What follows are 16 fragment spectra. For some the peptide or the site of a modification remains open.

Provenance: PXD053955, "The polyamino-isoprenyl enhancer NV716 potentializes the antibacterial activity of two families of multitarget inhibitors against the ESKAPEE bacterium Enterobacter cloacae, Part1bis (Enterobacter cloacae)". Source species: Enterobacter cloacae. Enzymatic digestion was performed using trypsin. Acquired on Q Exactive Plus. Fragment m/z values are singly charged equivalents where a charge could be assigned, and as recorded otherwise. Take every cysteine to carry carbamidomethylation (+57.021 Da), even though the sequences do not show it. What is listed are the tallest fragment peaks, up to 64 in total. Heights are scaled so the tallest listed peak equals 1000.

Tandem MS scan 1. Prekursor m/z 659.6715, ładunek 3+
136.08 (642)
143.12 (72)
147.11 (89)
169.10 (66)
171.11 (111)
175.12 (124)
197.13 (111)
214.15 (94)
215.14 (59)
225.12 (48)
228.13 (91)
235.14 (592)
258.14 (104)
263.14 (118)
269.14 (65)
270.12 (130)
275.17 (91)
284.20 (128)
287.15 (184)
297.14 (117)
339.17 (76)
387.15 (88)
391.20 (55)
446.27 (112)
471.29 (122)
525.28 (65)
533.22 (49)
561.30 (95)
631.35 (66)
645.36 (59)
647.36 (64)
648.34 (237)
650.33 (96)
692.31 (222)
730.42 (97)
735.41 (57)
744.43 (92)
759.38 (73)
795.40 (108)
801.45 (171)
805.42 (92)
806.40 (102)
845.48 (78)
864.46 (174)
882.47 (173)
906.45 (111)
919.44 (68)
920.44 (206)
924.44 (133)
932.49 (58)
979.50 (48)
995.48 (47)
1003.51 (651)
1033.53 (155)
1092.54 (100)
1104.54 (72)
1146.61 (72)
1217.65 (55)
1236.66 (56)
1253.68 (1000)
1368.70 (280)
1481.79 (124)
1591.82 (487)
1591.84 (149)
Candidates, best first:
1. EGLSRPLEPAEFSDGTLR selected as M+3 (confidence 90%)
Monoisotopic mass: 1972.9854 Da | Bonds covered: 8 of 17
Fragment matches: 175.12 y1, 263.14 b5-H2O^2, 446.27 y4, 525.28 b5-H2O, 561.30 y5, 648.34 y6, 735.41 b7-H2O, 795.40 y7, 864.46 b8-H2O, 882.47 b8, 924.44 y8, 995.48 y9, 1033.53 b10-NH3, 1092.54 y10

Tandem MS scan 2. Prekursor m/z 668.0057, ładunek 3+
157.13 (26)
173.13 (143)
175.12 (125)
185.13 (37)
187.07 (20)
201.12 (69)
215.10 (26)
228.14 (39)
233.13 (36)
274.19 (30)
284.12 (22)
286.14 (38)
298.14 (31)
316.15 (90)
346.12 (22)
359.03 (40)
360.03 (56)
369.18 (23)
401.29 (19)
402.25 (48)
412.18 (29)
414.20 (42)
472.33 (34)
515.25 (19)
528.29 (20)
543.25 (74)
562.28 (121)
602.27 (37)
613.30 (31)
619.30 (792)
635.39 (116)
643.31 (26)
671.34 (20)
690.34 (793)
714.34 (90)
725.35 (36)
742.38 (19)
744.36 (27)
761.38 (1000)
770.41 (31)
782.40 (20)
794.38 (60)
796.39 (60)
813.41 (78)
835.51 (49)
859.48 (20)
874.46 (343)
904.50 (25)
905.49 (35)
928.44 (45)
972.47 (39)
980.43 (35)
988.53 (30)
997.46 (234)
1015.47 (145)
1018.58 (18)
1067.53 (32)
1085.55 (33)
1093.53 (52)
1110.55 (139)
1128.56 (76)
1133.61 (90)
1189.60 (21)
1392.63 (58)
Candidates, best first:
1. ADVQEK[+43.0058]VDSLLAAGCQVR (confidence 90%)
Monoisotopic mass: 2000.9949 Da | Bonds covered: 16 of 17
Fragment matches: 157.13 internal LA-CO, 173.13 internal SL-CO, 175.12 y1, 185.13 internal LA, 187.07 b2, 201.12 internal SL, 215.10 internal DV, 228.14 internal VQ, 274.19 y2, 286.14 b3, 298.14 internal DSL-H2O, 316.15 internal DSL, 346.12 internal GCQ, 402.25 y3, 414.20 b4, 515.25 a5, 543.25 b5, 562.28 y4, 602.27 y5-NH3, 619.30 y5, 690.34 y6, 714.34 b6, 744.36 y7-NH3, 761.38 y7, 796.39 b7-NH3, 813.41 b7, 874.46 y8, 928.44 b8, 997.46 b9-H2O, 1015.47 b9, 1110.55 b10-H2O, 1128.56 b10, 1189.60 y11

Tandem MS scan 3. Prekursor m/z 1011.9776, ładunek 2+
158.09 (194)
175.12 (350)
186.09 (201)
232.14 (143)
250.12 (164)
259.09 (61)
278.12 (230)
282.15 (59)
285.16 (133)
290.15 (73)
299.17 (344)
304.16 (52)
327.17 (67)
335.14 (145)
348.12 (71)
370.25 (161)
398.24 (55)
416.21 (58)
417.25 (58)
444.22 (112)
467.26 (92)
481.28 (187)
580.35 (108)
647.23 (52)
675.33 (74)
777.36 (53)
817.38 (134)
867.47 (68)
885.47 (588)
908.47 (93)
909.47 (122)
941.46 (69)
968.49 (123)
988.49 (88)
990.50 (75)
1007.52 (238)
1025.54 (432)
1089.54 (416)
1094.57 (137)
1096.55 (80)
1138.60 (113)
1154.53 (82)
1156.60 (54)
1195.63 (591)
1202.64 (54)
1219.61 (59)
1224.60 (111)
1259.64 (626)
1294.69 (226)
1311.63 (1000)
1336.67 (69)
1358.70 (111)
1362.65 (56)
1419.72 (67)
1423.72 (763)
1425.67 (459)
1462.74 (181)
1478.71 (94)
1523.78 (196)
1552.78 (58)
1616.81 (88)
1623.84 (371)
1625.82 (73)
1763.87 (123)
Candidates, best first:
1. NYGAEEVGLGM[+15.9949]PLEEIER selected as M+1 (confidence 99%)
Monoisotopic mass: 2020.9412 Da | Bonds covered: 11 of 17
Fragment matches: 158.09 y1-NH3, 175.12 y1, 250.12 a2, 278.12 b2, 304.16 y2, 335.14 b3, 417.25 y3, 647.23 b6-NH3, 675.33 y5, 867.47 y7-H2O, 885.47 y7, 1025.54 y9-CH4SO, 1089.54 y9, 1195.63 y11-CH4SO, 1259.64 y11, 1358.70 y12, 1616.81 y14, 1623.84 y15-CH4SO

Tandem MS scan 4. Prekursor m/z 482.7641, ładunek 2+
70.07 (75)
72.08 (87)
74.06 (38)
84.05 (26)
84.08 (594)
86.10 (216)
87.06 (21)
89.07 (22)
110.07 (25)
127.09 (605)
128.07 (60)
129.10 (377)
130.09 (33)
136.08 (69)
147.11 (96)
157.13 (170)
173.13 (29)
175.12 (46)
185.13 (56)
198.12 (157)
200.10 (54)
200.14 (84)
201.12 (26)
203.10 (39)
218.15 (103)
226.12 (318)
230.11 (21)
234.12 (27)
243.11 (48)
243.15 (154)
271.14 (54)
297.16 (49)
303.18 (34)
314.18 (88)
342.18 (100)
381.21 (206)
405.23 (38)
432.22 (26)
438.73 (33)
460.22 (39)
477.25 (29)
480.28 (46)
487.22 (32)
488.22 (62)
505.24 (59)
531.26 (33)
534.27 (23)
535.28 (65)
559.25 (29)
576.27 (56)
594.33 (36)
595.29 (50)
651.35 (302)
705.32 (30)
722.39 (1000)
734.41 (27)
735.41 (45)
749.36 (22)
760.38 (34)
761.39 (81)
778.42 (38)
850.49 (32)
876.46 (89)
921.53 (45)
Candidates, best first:
1. AK[+43.0058]AGNVYAK (confidence 85%)
2. [+43.0058]-AKAGNVYAK (confidence 5%)
Monoisotopic mass: 963.5138 Da | Bonds covered: 7 of 8
Fragment matches (best match): 72.08 V immonium, 84.08 K-NH3 immonium, 87.06 N immonium, 129.10 y1-H2O, 130.09 y1-NH3, 136.08 Y immonium, 147.11 y1, 200.14 y2-H2O, 201.12 y2-NH3, 218.15 y2, 226.12 b2-NH3, 234.12 b5-H2O^2, 243.11 internal AGN, 243.15 b2, 271.14 internal GNV, 297.16 b3-NH3, 314.18 b3, 342.18 internal AGNV, 381.21 y3, 438.73 y8-NH3^2, 480.28 y4, 594.33 y5, 651.35 y6, 722.39 y7, 876.46 y8-NH3

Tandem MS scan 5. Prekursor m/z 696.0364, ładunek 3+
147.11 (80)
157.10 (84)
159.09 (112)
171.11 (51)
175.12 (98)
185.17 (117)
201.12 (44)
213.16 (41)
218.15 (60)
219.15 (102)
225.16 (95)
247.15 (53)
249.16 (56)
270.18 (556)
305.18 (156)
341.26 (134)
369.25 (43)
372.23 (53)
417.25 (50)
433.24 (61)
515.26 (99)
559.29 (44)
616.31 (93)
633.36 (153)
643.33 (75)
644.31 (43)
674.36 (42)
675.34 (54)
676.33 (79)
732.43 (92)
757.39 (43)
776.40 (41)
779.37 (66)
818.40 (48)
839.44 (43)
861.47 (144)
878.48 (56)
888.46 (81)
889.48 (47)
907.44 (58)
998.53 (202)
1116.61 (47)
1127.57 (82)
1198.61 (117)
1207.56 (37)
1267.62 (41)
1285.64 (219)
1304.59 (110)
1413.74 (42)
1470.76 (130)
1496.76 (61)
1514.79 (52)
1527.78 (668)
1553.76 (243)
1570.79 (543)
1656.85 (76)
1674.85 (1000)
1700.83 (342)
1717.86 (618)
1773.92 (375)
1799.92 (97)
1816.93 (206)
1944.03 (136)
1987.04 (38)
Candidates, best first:
1. VGIVFGGK[+43.0058]SAEHEVSLQSAK (confidence 90%)
Monoisotopic mass: 2085.0855 Da | Bonds covered: 17 of 19
Fragment matches: 147.11 y1, 157.10 b2, 171.11 internal GI, 185.17 internal IV-CO, 201.12 y2-NH3, 213.16 internal IV, 218.15 y2, 219.15 internal VF-CO, 247.15 internal VF, 270.18 b3, 305.18 y3, 341.26 a4, 369.25 b4, 417.25 internal GIVF, 433.24 y4, 633.36 y6, 643.33 y12^2, 732.43 y7, 757.39 y14^2, 861.47 y8, 998.53 y9, 1127.57 y10, 1198.61 y11, 1267.62 y12-H2O, 1285.64 y12, 1553.76 y15-NH3, 1570.79 y15, 1700.83 y16-NH3, 1717.86 y16, 1799.92 y17-NH3, 1816.93 y17, 1987.04 y19

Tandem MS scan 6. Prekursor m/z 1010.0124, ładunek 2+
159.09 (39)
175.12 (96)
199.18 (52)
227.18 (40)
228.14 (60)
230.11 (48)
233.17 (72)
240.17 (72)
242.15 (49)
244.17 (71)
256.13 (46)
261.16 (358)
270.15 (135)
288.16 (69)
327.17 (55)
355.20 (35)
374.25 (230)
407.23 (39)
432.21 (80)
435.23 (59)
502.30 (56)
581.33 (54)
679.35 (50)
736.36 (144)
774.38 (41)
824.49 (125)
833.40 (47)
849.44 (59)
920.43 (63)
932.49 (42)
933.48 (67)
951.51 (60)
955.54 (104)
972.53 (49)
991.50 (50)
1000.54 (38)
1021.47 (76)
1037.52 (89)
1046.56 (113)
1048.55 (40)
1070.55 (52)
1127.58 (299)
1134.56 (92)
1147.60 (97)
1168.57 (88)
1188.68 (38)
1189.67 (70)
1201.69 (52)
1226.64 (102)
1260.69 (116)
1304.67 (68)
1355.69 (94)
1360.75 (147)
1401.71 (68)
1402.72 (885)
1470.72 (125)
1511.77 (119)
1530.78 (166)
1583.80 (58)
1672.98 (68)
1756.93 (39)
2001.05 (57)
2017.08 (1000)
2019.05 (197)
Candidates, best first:
1. SSLFLDEVGDMPLELQPK selected as M+1 (confidence 99%)
Monoisotopic mass: 2017.0078 Da | Bonds covered: 10 of 17
Fragment matches: 244.17 y2, 270.15 b3-H2O, 288.16 b3, 355.20 y3-NH3, 407.23 a4, 435.23 b4, 774.38 b7-H2O, 824.49 y7, 955.54 y8, 1070.55 y9, 1127.58 y10, 1226.64 y11, 1355.69 y12, 1470.72 y13, 1583.80 y14

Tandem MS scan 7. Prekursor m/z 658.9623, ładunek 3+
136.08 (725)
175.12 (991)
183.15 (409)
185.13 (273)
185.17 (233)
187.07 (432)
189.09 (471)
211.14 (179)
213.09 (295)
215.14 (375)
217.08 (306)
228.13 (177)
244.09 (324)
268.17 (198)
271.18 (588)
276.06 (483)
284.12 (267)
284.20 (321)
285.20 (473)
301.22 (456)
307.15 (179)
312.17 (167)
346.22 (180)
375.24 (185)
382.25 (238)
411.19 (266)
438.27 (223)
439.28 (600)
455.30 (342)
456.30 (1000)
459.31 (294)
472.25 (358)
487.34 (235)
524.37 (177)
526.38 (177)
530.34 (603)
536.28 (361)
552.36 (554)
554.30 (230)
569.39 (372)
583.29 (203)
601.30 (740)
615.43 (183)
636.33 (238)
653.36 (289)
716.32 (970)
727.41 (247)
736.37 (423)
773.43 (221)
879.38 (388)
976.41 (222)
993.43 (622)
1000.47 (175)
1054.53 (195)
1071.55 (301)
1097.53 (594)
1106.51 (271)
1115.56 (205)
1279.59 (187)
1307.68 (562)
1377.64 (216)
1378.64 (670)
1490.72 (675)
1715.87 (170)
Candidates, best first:
1. ELGEMDDAPDENEALK[+43.0058]R (confidence 40%)
2. anything else (confidence 60%)
Fragment matches: 175.12 y1, 215.14 a2, 346.22 y2, 411.19 b4-H2O, 459.31 y3, 530.34 y4, 773.43 y6, 1000.47 y8-NH3, 1097.53 y9-NH3

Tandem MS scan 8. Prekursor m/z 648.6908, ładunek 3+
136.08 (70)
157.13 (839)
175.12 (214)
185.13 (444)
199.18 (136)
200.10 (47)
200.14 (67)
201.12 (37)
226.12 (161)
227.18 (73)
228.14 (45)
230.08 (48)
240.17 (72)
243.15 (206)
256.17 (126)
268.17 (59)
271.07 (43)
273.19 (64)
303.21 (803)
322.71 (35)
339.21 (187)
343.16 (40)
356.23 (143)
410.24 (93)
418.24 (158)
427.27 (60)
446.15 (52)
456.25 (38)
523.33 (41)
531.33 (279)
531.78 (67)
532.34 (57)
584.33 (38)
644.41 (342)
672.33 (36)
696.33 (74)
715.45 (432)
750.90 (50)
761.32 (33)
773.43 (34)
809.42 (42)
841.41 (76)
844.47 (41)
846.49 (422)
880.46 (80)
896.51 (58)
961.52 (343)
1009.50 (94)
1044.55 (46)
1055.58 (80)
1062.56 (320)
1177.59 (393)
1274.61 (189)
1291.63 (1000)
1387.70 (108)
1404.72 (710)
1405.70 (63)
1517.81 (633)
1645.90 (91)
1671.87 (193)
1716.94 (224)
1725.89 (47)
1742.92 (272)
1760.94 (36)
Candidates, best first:
1. AIAK[+43.0058]LLNDTDMAIIDKR (confidence 90%)
Monoisotopic mass: 1943.0510 Da | Bonds covered: 15 of 16
Fragment matches: 157.13 a2, 175.12 y1, 185.13 b2, 199.18 internal LL-CO, 200.14 internal LN-CO, 227.18 internal LL, 228.14 internal LN, 230.08 internal ND, 243.15 internal AK[+43.0058], 256.17 b3, 303.21 y2, 322.71 y5^2, 343.16 internal LND, 356.23 internal IAK[+43.0058], 410.24 b4-NH3, 418.24 y3, 427.27 b4, 446.15 internal NDTD, 456.25 internal LLND, 523.33 b5-NH3, 531.33 y4, 531.78 y9^2, 644.41 y5, 715.45 y6, 750.90 y13-NH3^2, 846.49 y7, 961.52 y8, 1044.55 y9-H2O, 1062.56 y9, 1177.59 y10, 1274.61 y11-NH3, 1291.63 y11, 1387.70 y12-NH3, 1404.72 y12, 1517.81 y13, 1671.87 y14-NH3, 1742.92 y15-NH3

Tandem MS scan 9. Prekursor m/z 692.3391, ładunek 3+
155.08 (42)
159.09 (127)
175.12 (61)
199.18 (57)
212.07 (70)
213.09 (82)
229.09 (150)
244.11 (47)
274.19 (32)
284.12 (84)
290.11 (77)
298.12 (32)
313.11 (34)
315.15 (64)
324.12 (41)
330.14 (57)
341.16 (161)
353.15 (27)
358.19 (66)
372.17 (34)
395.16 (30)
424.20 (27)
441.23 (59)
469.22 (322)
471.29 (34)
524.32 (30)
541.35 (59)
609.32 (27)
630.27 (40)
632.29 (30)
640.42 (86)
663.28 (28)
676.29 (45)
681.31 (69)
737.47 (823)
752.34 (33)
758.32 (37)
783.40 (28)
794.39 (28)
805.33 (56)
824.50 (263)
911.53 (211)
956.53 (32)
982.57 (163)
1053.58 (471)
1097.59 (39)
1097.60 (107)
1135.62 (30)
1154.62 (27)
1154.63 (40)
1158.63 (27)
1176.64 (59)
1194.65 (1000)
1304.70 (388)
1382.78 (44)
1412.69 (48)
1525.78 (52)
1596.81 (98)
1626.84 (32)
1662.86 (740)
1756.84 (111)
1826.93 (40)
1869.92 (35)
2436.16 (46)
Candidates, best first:
1. GFLCALEENGRPAADGGIAR selected as M+1 (confidence 55%)
2. anything else (confidence 45%)
Fragment matches: 175.12 y1, 1412.69 y14, 1525.78 y15, 1596.81 y16, 1756.84 y17, 1869.92 y18

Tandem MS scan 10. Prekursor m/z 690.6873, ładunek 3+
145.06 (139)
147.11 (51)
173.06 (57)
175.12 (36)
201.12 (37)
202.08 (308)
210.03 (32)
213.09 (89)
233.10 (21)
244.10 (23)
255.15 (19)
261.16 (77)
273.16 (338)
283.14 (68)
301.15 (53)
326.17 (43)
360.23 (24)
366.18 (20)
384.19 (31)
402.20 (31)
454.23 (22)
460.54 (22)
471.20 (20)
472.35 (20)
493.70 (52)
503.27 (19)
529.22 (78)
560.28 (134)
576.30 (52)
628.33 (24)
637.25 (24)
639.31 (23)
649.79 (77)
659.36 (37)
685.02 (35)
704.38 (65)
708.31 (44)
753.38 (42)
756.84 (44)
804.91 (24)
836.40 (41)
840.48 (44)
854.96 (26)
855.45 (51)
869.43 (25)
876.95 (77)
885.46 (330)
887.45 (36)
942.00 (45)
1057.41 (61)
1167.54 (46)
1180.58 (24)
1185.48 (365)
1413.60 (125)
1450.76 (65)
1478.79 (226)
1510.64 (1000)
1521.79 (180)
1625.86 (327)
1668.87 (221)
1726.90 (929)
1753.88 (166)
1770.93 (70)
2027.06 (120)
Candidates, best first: unknown

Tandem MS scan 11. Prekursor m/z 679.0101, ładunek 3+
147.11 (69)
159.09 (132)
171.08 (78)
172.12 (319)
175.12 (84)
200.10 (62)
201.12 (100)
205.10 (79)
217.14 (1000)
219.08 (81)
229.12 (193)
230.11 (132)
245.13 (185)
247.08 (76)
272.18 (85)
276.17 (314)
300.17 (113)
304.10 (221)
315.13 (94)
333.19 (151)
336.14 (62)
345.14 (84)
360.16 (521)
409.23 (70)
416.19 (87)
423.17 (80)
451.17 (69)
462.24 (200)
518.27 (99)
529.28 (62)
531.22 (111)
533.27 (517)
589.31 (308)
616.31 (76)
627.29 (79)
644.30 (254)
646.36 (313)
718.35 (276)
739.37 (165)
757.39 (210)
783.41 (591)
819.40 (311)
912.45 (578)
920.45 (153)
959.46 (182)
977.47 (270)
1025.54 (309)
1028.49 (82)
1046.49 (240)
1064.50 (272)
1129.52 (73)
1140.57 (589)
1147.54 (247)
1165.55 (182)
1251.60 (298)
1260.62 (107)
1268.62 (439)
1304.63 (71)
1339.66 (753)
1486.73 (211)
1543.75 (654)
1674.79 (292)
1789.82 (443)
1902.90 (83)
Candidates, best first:
1. IN[+0.9840]TQWLLTSGTTEANAWK (confidence 98%)
Monoisotopic mass: 2034.0058 Da | Bonds covered: 13 of 17
Fragment matches: 147.11 y1, 159.09 W immonium, 201.12 a2, 229.12 b2, 315.13 internal EAN, 333.19 y2, 345.14 internal N[+0.9840]TQ, 416.19 internal TQW, 518.27 y4, 529.28 internal TQWL, 531.22 internal N[+0.9840]TQW, 589.31 y5, 616.31 a5, 644.30 b5, 718.35 y6, 739.37 b6-H2O, 757.39 b6, 819.40 y7, 920.45 y8, 959.46 y9-H2O, 977.47 y9, 1046.49 y10-H2O, 1064.50 y10, 1147.54 y11-H2O, 1165.55 y11, 1260.62 y12-H2O

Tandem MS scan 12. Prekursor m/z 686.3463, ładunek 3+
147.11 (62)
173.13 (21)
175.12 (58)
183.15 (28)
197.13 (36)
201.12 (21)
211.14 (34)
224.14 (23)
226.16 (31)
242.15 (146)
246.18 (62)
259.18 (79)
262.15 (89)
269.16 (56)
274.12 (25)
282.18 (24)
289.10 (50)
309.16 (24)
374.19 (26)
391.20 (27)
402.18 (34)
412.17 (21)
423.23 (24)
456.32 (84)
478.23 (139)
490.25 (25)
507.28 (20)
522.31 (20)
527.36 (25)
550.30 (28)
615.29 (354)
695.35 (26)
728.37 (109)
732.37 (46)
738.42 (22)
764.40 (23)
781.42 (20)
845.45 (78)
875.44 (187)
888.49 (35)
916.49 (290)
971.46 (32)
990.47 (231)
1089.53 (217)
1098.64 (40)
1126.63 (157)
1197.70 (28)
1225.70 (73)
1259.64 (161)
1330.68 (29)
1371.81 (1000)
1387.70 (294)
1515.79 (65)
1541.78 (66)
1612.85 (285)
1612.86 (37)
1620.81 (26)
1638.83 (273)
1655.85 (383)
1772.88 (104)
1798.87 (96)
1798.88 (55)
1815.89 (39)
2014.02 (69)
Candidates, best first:
1. GALCPK[+43.0058]GAGLVDFIHSESR (confidence 90%)
Monoisotopic mass: 2056.0160 Da | Bonds covered: 14 of 18
Fragment matches: 175.12 y1, 224.14 b3-H2O, 242.15 b3, 262.15 y2, 269.16 internal PK[+43.0058], 274.12 internal LC, 374.19 a4, 391.20 y3, 402.18 b4, 478.23 y4, 615.29 y5, 728.37 y6, 875.44 y7, 990.47 y8, 1089.53 y9, 1259.64 y11, 1330.68 y12, 1387.70 y13, 1541.78 y14-NH3, 1638.83 y15-NH3, 1655.85 y15, 1798.87 y16-NH3, 1815.89 y16

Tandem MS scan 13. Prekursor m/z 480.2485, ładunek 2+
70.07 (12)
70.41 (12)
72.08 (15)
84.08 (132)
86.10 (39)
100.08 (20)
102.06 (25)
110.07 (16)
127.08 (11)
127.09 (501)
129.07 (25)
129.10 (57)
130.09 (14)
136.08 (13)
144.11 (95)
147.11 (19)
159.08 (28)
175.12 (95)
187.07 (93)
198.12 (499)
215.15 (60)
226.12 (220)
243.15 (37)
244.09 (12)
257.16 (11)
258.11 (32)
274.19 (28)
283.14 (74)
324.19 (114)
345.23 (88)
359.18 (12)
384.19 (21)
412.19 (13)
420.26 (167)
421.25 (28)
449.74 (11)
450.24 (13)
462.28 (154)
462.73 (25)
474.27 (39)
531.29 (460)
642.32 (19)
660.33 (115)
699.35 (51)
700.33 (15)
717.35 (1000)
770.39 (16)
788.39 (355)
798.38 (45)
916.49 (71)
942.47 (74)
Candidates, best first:
1. K[+43.0058]AGEGEAVR (confidence 80%)
2. [+43.0058]-KAGEGEAVR (confidence 10%)
Fragment matches (best match): 72.08 V immonium, 102.06 E immonium, 129.07 internal AG, 144.11 a1, 159.08 internal GE-CO, 175.12 y1, 187.07 internal GE, 215.15 a2, 226.12 b2-NH3, 243.15 b2, 244.09 internal GEG, 257.16 y2-NH3, 258.11 internal AGE, 274.19 y2, 283.14 b3-NH3, 345.23 y3, 359.18 y7^2, 384.19 b8-H2O^2, 412.19 b4-NH3, 474.27 y4, 531.29 y5, 642.32 y6-H2O, 660.33 y6, 699.35 y7-H2O, 700.33 y7-NH3, 717.35 y7, 770.39 y8-H2O, 788.39 y8

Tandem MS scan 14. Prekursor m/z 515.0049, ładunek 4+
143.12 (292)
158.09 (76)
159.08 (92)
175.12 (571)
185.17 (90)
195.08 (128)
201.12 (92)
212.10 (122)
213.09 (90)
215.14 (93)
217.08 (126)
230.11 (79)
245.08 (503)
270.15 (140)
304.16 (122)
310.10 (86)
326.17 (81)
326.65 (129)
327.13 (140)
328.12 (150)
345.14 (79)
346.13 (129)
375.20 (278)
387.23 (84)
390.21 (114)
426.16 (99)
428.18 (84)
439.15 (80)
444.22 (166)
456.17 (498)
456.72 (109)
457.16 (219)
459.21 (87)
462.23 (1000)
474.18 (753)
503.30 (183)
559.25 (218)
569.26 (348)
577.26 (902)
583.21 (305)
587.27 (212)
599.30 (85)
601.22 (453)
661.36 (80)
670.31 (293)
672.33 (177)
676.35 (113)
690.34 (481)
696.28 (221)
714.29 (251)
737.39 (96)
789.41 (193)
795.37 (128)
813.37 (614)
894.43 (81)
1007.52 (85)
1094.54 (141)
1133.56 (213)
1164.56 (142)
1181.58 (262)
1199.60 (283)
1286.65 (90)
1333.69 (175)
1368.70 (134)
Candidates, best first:
1. QTDELTGLSSLVVLDSAER plus an aluminium ion in place of three protons (+23.958 Da), site not determined (confidence 90%)
Fragment matches: 158.09 y1-NH3, 159.08 internal TG, 175.12 y1, 201.12 internal LS, 212.10 b2-H2O, 213.09 b2-NH3, 215.14 internal LT, 217.08 internal TD, 230.11 b2, 245.08 internal DE, 304.16 y2, 327.13 b3-H2O, 328.12 b3-NH3, 345.14 b3, 346.13 internal TDE, 375.20 y3, 387.23 internal SSLV, 444.22 y4-H2O, 456.17 b4-H2O, 456.72 y8^2, 457.16 b4-NH3, 459.21 internal TDEL, 462.23 y4, 474.18 b4, 569.26 b5-H2O, 583.21 y5-H2O, 587.27 b5, 601.22 y5, 670.31 b6-H2O, 676.35 y13-H2O^2, 813.37 y7, 894.43 y8-H2O, 1007.52 y9-H2O, 1094.54 y10-H2O, 1181.58 y11-H2O, 1199.60 y11

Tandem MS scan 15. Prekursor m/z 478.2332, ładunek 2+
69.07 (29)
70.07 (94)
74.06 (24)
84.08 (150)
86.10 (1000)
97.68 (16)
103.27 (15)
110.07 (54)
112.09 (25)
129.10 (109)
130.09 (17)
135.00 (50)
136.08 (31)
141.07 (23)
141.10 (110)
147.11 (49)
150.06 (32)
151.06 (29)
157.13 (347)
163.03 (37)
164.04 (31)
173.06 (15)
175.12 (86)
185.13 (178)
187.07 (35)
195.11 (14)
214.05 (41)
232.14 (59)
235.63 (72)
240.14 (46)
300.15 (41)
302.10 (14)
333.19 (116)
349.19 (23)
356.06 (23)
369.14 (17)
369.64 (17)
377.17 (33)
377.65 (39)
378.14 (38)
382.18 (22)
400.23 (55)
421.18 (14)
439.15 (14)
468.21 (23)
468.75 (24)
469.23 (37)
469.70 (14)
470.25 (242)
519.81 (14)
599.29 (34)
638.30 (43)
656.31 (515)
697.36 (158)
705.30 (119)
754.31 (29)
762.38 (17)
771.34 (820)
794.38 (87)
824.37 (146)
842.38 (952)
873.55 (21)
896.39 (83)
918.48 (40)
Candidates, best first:
1. IAN[+0.9840]GEHTGR (confidence 99%)
Monoisotopic mass: 954.4519 Da | Bonds covered: 8 of 8
Fragment matches: 74.06 T immonium, 86.10 L/I immonium, 110.07 H immonium, 112.09 R-NH3 immonium, 157.13 a2, 173.06 internal N[+0.9840]G, 175.12 y1, 185.13 b2, 187.07 internal AN[+0.9840], 232.14 y2, 235.63 y4^2, 300.15 b3, 302.10 internal N[+0.9840]GE, 333.19 y3, 377.17 y7-H2O^2, 468.21 b5-H2O, 469.23 precursor-H2O^2, 470.25 y4, 599.29 y5, 638.30 y6-H2O, 656.31 y6, 754.31 y7-NH3, 771.34 y7, 824.37 y8-H2O, 842.38 y8

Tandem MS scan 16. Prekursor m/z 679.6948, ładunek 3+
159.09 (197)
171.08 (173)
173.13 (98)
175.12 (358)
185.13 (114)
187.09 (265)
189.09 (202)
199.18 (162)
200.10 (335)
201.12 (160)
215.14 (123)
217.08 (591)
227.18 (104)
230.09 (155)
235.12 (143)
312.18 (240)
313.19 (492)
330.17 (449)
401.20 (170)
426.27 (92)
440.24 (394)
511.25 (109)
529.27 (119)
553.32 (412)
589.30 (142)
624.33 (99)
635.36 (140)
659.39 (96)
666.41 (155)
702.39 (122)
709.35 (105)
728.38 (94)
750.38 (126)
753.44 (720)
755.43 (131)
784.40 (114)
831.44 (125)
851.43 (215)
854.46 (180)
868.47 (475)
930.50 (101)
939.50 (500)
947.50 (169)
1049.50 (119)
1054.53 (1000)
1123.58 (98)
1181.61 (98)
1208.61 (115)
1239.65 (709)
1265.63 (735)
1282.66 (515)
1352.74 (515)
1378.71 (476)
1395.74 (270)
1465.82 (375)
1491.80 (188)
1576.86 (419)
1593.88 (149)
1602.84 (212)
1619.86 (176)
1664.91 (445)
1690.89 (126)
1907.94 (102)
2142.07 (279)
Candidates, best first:
1. TDIAQLLGK[+43.0058]DADSLLQHR (confidence 90%)
Monoisotopic mass: 2036.0651 Da | Bonds covered: 15 of 17
Fragment matches: 173.13 internal SL-CO, 175.12 y1, 185.13 internal IA, 189.09 a2, 199.18 internal LL-CO, 200.10 internal AQ, 201.12 internal SL, 217.08 b2, 227.18 internal LL, 312.18 y2, 313.19 internal IAQ, 330.17 b3, 401.20 b4, 426.27 internal IAQL, 440.24 y3, 529.27 b5, 553.32 y4, 666.41 y5, 753.44 y6, 755.43 b7, 854.46 y15^2, 868.47 y7, 939.50 y8, 1054.53 y9, 1208.61 y10-NH3, 1265.63 y11-NH3, 1282.66 y11, 1378.71 y12-NH3, 1395.74 y12, 1491.80 y13-NH3, 1619.86 y14-NH3, 1690.89 y15-NH3